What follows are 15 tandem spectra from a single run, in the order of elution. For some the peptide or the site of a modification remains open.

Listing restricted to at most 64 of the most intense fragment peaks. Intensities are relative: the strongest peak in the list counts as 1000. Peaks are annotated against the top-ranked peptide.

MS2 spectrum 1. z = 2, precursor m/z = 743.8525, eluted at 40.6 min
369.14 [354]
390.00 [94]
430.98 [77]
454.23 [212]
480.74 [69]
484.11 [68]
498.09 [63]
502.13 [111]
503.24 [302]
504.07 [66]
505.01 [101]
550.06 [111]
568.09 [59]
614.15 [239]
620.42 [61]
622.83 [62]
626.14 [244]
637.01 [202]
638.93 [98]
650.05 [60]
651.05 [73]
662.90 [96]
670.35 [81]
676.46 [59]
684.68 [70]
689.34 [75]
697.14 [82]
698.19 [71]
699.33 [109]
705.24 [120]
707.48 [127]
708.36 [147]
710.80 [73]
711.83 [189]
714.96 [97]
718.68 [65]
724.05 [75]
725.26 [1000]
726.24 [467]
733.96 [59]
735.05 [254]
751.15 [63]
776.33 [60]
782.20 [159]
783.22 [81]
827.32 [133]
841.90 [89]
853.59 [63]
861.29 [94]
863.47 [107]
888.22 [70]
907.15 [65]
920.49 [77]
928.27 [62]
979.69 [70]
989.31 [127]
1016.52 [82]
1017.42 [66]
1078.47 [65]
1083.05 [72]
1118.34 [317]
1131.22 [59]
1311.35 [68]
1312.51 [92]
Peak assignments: 369.14 -> y3+ | 498.09 -> y4+ | 503.24 -> y9-H2O++ | 626.14 -> y5+ | 705.24 -> b7+ | 725.26 -> y6+ | 726.24 -> y6+ iso1 | 735.05 -> precursor-H2O++ | 782.20 -> y7+ | 783.22 -> y7+ iso1 | 861.29 -> b9+ | 989.31 -> b10+ | 1118.34 -> b11+ | 1312.51 -> b13+
Proposed peptides:
  DSCSAQLGVQEPPR | 0.55

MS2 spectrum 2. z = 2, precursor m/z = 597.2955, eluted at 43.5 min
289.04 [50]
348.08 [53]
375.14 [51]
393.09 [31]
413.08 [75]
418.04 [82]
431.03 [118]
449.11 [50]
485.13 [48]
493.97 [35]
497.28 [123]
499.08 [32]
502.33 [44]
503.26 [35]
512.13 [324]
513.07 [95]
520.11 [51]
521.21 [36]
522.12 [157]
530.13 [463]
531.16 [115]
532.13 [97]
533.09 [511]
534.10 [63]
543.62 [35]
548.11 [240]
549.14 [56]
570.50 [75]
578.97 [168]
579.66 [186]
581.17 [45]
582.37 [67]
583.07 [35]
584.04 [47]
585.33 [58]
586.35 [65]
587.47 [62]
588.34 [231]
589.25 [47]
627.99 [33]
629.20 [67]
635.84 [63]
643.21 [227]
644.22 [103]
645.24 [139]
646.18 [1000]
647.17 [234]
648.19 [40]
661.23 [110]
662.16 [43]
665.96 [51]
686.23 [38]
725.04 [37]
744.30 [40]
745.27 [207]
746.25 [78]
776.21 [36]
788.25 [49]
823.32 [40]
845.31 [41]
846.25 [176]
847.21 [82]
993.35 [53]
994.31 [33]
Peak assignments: 289.04 -> y2+ | 348.08 -> b3+ | 418.04 -> y3+ | 431.03 -> b4-H2O+ | 449.11 -> b4+ | 497.28 -> y8++ | 520.11 -> a5+ | 530.13 -> b5-H2O+ | 531.16 -> b5-H2O+ iso1 | 533.09 -> y4+ | 534.10 -> y4+ iso1 | 548.11 -> b5+ | 549.14 -> b5+ iso1 | 588.34 -> precursor-H2O++ | 629.20 -> y5-NH3+ | 643.21 -> b6-H2O+ | 644.22 -> b6-H2O+ iso1 | 646.18 -> y5+ | 647.17 -> y5+ iso1 | 661.23 -> b6+ | 662.16 -> b6+ iso1 | 745.27 -> y6+ | 746.25 -> y6+ iso1 | 776.21 -> b7+ | 846.25 -> y7+ | 847.21 -> y7+ iso1 | 993.35 -> y8+ | 994.31 -> y8+ iso1
Proposed peptides:
  EAFTVIDQ[Deamidated]NR | 0.75
  EAFTVIDQN[Deamidated]R | 0.20

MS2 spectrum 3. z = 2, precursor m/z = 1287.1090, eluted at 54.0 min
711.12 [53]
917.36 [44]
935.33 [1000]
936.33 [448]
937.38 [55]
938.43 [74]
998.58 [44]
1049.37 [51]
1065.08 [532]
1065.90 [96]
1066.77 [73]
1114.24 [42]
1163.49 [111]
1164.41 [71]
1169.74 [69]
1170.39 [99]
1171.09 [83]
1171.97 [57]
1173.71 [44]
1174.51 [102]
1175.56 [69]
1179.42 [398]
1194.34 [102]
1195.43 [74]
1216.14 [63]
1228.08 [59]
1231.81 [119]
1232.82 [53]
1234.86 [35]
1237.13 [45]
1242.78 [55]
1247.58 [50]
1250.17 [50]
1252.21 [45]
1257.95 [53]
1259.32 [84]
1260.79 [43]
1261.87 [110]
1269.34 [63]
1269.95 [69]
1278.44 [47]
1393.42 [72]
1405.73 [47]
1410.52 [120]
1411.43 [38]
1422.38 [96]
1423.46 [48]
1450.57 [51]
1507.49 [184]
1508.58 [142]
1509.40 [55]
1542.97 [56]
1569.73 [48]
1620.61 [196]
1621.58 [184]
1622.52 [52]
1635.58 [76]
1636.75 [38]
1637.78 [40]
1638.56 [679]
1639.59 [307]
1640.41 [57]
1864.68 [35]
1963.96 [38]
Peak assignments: 711.12 -> b6+ | 917.36 -> y8-H2O+ | 935.33 -> y8+ | 936.33 -> y8+ iso1 | 938.43 -> b8+ | 1049.37 -> b9-NH3+ | 1065.08 -> y19++ | 1163.49 -> y10+ | 1164.41 -> y10+ iso1 | 1179.42 -> y21++ | 1410.52 -> b13+ | 1411.43 -> b13+ iso1 | 1450.57 -> y13+ | 1507.49 -> y14+ | 1508.58 -> y14+ iso1 | 1620.61 -> b15-H2O+ | 1635.58 -> y15+ | 1636.75 -> y15+ iso1 | 1638.56 -> b15+ | 1639.59 -> b15+ iso1
Proposed peptides:
  TDLN[Deamidated]HENLKGGDDLDPNYVLSSR | 0.85
Calculated mass: 2572.2041 Da

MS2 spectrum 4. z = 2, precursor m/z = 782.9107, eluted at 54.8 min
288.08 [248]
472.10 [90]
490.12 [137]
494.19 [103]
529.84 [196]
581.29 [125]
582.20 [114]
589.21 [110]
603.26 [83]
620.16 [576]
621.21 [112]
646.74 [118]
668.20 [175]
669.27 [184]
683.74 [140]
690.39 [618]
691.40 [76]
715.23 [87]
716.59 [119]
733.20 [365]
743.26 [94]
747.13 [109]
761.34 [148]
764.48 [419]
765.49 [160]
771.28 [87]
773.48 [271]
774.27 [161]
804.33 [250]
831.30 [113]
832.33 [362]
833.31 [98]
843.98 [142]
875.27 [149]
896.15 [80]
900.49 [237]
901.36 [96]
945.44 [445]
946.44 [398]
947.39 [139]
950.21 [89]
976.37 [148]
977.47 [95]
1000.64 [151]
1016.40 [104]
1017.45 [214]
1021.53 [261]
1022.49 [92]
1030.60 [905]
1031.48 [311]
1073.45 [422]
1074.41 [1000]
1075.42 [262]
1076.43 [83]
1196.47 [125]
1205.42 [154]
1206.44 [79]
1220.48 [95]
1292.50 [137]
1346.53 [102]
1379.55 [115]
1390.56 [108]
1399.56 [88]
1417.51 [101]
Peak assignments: 589.21 -> b6+ | 620.16 -> y5+ | 621.21 -> y5+ iso1 | 683.74 -> y13++ | 690.39 -> b7+ | 691.40 -> b7+ iso1 | 715.23 -> y6-H2O+ | 733.20 -> y6+ | 743.26 -> b8-H2O+ | 761.34 -> b8+ | 804.33 -> y7+ | 832.33 -> b9+ | 833.31 -> b9+ iso1 | 875.27 -> y8+ | 945.44 -> b10+ | 976.37 -> y9+ | 977.47 -> y9+ iso1 | 1196.47 -> y11+ | 1220.48 -> b12+ | 1390.56 -> b14+
Proposed peptides:
  VVVAGYTAALN[Deamidated]C[Carbamidomethyl]AVR | 0.90
Calculated mass: 1563.8079 Da

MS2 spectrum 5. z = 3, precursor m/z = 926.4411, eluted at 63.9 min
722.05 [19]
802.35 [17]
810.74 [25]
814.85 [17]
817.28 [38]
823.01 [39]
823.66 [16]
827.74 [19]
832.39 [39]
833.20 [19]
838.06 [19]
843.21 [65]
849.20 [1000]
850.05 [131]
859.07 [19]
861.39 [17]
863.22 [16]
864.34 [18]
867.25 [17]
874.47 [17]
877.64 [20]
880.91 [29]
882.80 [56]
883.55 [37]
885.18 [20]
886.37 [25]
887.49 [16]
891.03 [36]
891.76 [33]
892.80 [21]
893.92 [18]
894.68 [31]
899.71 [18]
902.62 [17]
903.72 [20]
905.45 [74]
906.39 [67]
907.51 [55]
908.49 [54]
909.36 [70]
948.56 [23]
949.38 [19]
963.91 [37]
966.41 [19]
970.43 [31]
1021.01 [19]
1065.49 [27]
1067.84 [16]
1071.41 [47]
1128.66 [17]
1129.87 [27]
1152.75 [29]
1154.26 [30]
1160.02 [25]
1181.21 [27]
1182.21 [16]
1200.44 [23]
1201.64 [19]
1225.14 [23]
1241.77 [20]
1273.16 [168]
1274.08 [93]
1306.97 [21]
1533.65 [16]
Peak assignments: 849.20 -> y23+++ | 877.64 -> b16++ | 909.36 -> y8+ | 963.91 -> y17++ | 1152.75 -> y20++ | 1181.21 -> y21++ | 1273.16 -> y23++
Proposed peptides:
  MTPSGYTLDQC[Carbamidomethyl]IQ[Deamidated]TGVDNPGHPFIK | 0.40
  MTPSGYTLDQ[Deamidated]C[Carbamidomethyl]IQTGVDNPGHPFIK | 0.35

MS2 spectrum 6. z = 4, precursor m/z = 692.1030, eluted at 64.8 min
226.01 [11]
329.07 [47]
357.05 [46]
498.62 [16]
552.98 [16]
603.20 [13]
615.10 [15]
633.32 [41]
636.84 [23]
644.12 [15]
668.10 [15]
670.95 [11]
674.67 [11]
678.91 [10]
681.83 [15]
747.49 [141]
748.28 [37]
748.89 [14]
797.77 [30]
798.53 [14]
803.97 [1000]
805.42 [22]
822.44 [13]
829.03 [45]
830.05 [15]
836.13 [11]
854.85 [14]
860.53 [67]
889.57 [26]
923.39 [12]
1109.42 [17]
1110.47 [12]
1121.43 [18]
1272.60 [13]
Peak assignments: 357.05 -> b4+ | 633.32 -> y11++ | 636.84 -> b12++ | 747.49 -> y13++ | 803.97 -> y21+++ | 829.03 -> y14++ | 860.53 -> y23+++ | 889.57 -> y24+++ | 1272.60 -> b12+
Proposed peptides:
  VSGLPAPDVSWYLN[Deamidated]GRPVQSDELHK | 0.85
Calculated mass: 2764.3820 Da

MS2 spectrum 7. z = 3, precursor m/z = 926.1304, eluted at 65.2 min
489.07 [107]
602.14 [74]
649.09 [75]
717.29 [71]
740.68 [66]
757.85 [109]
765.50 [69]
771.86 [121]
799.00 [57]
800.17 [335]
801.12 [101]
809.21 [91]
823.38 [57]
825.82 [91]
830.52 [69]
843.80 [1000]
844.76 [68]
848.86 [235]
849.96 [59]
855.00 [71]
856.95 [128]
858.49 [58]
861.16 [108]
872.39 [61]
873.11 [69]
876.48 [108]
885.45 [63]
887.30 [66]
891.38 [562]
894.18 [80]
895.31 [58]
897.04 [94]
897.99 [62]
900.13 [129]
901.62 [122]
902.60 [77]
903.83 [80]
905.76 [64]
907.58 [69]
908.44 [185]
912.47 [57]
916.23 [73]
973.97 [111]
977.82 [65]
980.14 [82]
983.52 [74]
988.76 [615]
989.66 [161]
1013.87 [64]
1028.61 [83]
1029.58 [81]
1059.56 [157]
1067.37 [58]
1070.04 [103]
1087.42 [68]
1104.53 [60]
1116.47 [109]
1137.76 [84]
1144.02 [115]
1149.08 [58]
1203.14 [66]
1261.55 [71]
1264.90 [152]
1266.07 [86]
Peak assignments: none made
Proposed peptides: no confident match

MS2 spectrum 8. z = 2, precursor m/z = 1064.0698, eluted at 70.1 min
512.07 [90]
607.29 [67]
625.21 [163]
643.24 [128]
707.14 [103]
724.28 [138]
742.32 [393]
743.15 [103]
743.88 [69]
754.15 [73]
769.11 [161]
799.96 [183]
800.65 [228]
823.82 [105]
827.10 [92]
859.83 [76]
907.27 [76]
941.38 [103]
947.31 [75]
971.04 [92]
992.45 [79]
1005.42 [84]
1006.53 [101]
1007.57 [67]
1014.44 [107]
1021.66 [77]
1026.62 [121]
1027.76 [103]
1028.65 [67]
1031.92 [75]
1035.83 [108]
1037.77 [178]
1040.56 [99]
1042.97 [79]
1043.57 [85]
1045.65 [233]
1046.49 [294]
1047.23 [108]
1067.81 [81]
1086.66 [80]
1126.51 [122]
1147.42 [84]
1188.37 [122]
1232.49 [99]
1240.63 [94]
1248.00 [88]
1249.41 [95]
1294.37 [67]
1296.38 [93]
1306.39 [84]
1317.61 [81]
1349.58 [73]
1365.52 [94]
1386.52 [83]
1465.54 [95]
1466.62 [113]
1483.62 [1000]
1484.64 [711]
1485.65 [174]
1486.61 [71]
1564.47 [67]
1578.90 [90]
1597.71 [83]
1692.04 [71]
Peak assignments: 512.07 -> b5-H2O+ | 625.21 -> b6-H2O+ | 643.24 -> b6+ | 742.32 -> y15++ | 907.27 -> y18++ | 1046.49 -> y10+ | 1147.42 -> y11+ | 1386.52 -> y14+ | 1465.54 -> b16+ or y15-H2O+ | 1466.62 -> y15-NH3+ | 1483.62 -> y15+ | 1484.64 -> y15+ iso1 | 1578.90 -> b17+
Proposed peptides:
  TVLSELPPAATGSGLAINVC[Carbamidomethyl]R selected as M+1 | 0.90
Calculated mass: 2125.1201 Da

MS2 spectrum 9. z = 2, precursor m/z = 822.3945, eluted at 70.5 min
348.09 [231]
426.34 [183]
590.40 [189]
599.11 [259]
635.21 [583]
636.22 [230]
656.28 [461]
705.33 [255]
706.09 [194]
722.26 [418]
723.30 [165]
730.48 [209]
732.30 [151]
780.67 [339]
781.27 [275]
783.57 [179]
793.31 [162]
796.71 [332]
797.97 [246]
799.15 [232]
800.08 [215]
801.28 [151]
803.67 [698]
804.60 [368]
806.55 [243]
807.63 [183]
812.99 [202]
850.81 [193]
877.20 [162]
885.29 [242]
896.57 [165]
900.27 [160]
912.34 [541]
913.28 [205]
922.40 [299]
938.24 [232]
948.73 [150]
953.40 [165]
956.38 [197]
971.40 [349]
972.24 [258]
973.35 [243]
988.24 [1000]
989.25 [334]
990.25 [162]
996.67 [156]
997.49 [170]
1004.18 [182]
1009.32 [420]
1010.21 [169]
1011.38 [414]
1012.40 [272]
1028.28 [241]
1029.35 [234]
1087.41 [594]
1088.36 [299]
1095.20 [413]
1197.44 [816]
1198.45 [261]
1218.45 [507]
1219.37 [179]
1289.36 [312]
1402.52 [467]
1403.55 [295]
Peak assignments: 635.21 -> y5+ | 636.22 -> y5+ iso1 | 656.28 -> b6+ | 722.26 -> y6+ | 723.30 -> y6+ iso1 | 885.29 -> y7+ | 922.40 -> b8+ | 988.24 -> y8+ | 989.25 -> y8+ iso1 | 1009.32 -> b9+ | 1010.21 -> b9+ iso1 | 1087.41 -> y9+ | 1088.36 -> y9+ iso1 | 1218.45 -> y10+ | 1219.37 -> y10+ iso1 | 1289.36 -> y11+ | 1402.52 -> y12+ | 1403.55 -> y12+ iso1
Proposed peptides:
  IQLAMVCYSPDFEK | 0.99
Calculated mass: 1642.7735 Da

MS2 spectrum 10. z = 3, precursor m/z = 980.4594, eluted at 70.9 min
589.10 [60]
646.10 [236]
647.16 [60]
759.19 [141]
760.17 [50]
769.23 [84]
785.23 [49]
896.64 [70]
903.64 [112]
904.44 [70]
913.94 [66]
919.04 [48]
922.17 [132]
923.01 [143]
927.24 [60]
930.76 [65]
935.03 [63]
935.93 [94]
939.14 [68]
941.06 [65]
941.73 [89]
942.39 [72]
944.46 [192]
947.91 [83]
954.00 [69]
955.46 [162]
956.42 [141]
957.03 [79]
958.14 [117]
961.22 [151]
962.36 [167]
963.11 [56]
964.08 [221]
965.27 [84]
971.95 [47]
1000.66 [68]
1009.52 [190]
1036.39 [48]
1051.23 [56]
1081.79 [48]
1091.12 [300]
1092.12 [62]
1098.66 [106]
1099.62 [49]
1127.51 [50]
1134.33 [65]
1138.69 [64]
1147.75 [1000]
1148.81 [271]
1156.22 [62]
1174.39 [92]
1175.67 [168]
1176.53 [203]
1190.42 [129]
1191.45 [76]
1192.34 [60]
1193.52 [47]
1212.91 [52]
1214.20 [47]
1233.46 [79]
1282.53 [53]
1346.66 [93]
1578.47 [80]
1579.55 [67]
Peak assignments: 589.10 -> y5+ | 646.10 -> y6+ | 647.16 -> y6+ iso1 | 759.19 -> y7+ | 760.17 -> y7+ iso1 | 903.64 -> y16++ or b24-H3PO4+++ | 922.17 -> y8+ | 947.91 -> precursor-H3PO4+++ | 1009.52 -> b17++ | 1036.39 -> b9-H3PO4+ | 1051.23 -> y9+ | 1091.12 -> b18++ | 1098.66 -> b19-H3PO4++ | 1134.33 -> b9+ | 1147.75 -> b19++ | 1175.67 -> b21-H3PO4++ | 1176.53 -> b20++ | 1233.46 -> b10+ | 1346.66 -> b23++ | 1578.47 -> y14+ | 1579.55 -> y14+ iso1
Proposed peptides:
  RT[Phospho]PSLLEQEVKPSTELEYLGPDEND | 0.35
  RTPS[Phospho]LLEQEVKPSTELEYLGPDEND | 0.35

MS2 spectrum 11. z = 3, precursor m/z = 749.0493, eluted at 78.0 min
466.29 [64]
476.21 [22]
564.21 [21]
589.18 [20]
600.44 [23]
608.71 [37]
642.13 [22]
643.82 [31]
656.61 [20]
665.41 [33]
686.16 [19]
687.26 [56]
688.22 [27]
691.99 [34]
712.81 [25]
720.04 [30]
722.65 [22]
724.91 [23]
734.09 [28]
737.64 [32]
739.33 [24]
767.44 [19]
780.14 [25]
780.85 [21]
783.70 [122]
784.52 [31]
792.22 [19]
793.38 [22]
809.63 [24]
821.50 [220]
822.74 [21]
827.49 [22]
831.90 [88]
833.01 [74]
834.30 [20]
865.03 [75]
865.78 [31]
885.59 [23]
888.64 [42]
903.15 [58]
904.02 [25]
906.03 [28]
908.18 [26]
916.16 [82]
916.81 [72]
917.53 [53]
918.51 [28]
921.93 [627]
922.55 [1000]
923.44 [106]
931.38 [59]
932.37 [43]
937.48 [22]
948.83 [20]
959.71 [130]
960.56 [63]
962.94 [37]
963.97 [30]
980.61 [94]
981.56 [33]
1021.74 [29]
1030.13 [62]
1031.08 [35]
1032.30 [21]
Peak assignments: 476.21 -> y4+ | 959.71 -> b10+ | 960.56 -> b10+ iso1 | 980.61 -> y19++
Proposed peptides:
  GEVPCTVTTASPLDDAVLSELK | 0.45

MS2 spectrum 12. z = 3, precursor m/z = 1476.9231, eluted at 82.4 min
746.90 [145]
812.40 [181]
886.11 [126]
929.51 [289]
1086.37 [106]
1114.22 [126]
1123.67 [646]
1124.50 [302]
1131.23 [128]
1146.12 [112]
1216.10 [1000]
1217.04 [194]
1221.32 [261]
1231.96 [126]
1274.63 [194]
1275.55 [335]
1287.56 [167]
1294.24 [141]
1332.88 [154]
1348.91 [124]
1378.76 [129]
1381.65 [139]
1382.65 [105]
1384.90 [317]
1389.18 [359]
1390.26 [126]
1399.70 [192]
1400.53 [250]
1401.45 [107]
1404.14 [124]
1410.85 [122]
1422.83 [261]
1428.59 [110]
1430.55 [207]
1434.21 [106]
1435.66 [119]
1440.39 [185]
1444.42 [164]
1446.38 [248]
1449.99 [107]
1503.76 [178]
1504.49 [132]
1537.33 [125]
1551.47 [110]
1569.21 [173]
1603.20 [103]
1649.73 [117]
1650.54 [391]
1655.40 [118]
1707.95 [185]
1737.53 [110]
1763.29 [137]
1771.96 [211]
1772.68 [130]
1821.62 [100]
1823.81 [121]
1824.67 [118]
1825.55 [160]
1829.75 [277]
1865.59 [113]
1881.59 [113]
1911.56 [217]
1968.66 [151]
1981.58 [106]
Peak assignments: 746.90 -> y13++ | 886.11 -> y15++ or b7+ | 929.51 -> y16++ | 1231.96 -> y21++ | 1287.56 -> y11-NH3+ | 1332.88 -> y23++ | 1384.90 -> y35+++ | 1389.18 -> y24++ | 1504.49 -> y26++ | 1650.54 -> y28++ | 1707.95 -> y29++ | 1772.68 -> y30++ | 1829.75 -> y31++ | 1911.56 -> y32++ | 1968.66 -> y33++
Proposed peptides:
  LYSEDYDEDYEDDLDSGN[Deamidated]WMDSYDSTSNDVHMYLPTK | 0.40
  LYSEDYDEDYEDDLDSGNWMDSYDSTSN[Deamidated]DVHMYLPTK | 0.10
  LYSEDYDEDYEDDLDSGNWMDSYDSTSNDVHMYLPTK selected as M+1 | 0.10

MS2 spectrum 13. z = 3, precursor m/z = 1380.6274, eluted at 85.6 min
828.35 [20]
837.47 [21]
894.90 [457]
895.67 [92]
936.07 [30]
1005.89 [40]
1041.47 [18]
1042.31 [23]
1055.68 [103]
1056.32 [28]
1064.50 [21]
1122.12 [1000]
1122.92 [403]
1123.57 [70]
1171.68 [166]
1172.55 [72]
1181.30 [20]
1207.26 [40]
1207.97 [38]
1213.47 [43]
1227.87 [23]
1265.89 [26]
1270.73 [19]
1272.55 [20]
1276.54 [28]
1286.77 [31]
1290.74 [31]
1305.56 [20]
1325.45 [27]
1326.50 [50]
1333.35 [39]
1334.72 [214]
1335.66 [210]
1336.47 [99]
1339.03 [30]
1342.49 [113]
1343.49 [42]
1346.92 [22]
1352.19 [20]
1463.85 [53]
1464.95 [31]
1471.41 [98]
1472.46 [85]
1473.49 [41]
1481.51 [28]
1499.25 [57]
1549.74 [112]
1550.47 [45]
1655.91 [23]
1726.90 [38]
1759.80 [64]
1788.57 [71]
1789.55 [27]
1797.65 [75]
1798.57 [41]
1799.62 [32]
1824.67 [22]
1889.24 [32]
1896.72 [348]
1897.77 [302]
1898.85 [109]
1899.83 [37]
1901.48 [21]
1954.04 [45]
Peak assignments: 894.90 -> y16++ | 1041.47 -> b10+ | 1122.12 -> y20++ | 1171.68 -> y21++ | 1213.47 -> b12+ | 1334.72 -> y25++ | 1342.49 -> b13+ | 1343.49 -> b13+ iso1 | 1471.41 -> b14+ or b29-H2O++ | 1481.51 -> y13+ | 1499.25 -> y28++ | 1549.74 -> y29++ | 1550.47 -> b15-H2O+ | 1788.57 -> y16+ | 1789.55 -> y16+ iso1 | 1797.65 -> b18+ | 1798.57 -> b18+ iso1 | 1824.67 -> b35++ | 1889.24 -> b36++ | 1896.72 -> b19+ | 1897.77 -> b19+ iso1
Proposed peptides:
  LGLGIDEDEVTAEEPSAAVPDEIPPLEGDEDASRMEEVD selected as M+1 | 0.40

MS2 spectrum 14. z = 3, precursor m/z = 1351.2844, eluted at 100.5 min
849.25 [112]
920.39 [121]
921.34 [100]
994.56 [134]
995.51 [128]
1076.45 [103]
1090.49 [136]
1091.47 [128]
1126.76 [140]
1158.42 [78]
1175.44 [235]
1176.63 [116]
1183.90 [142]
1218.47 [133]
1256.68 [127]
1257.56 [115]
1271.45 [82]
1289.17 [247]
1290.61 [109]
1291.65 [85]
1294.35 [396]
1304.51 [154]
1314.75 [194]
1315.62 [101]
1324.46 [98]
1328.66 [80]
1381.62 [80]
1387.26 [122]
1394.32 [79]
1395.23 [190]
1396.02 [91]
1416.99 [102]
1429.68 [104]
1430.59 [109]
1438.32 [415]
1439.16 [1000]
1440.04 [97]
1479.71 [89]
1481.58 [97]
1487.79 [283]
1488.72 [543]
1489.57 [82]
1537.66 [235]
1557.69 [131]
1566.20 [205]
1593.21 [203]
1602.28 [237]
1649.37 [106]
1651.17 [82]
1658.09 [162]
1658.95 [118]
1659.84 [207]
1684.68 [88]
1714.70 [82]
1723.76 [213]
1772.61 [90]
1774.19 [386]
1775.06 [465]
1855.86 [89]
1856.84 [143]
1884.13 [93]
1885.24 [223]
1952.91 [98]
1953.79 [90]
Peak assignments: 849.25 -> b8+ or y7+ | 920.39 -> y8+ | 1076.45 -> b10+ | 1090.49 -> y10+ | 1126.76 -> y22++ | 1158.42 -> b11-NH3+ | 1175.44 -> b11+ | 1176.63 -> b11+ iso1 | 1183.90 -> y23++ | 1218.47 -> y12+ | 1256.68 -> y35+++ | 1294.35 -> y36+++ | 1324.46 -> b24++ | 1381.62 -> b25++ | 1395.23 -> y26++ | 1416.99 -> b26++ | 1438.32 -> y27++ | 1481.58 -> b28++ | 1537.66 -> b14+ or y29++ | 1566.20 -> b30++ | 1649.37 -> b32-H2O++ | 1658.09 -> b32++ | 1684.68 -> b15+ | 1723.76 -> y32++ | 1772.61 -> b34++ | 1774.19 -> y33++ | 1855.86 -> y34++ | 1884.13 -> y35++ | 1952.91 -> b37++
Proposed peptides:
  GILGYTEDQVVSC[Carbamidomethyl]DFN[Deamidated]SNSHSSTFDAGAGIALNDNFVK selected as M+1 | 0.90
Calculated mass: 4049.8225 Da

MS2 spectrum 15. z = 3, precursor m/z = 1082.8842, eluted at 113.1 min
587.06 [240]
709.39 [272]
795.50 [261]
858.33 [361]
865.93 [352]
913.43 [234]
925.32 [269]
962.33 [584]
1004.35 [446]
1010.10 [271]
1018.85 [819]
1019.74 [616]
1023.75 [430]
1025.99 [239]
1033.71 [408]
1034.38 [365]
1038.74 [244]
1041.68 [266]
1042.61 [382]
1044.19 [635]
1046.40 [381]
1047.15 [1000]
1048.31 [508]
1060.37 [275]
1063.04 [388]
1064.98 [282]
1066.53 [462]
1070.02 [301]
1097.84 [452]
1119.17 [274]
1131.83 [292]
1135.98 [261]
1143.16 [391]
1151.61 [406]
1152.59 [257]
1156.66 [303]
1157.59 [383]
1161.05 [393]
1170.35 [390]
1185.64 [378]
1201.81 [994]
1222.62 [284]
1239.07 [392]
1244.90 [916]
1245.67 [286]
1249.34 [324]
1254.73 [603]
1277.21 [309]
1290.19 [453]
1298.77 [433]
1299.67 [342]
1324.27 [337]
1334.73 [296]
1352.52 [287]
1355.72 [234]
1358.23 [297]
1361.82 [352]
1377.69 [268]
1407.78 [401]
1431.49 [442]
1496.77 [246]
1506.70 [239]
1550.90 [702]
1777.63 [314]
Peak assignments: 709.39 -> y7+ | 925.32 -> b9+ | 1004.35 -> y10+ | 1151.61 -> y11+ | 1152.59 -> y11+ iso1 | 1161.05 -> y21++ or b21-H2O++ | 1170.35 -> b21++ | 1239.07 -> y23++ | 1298.77 -> y12+ | 1299.67 -> y12+ iso1 | 1352.52 -> y25++ | 1777.63 -> b16+
Proposed peptides:
  INGC[Carbamidomethyl]PVQGVFESFNLDGLFFPVVSFSAGIK selected as M+1 | 0.90
Calculated mass: 3244.6267 Da

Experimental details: Proteins were subjected to digestion with trypsin. MS2 fragmentation method: CID. The fragment scans are low resolution (about ±0.5 m/z).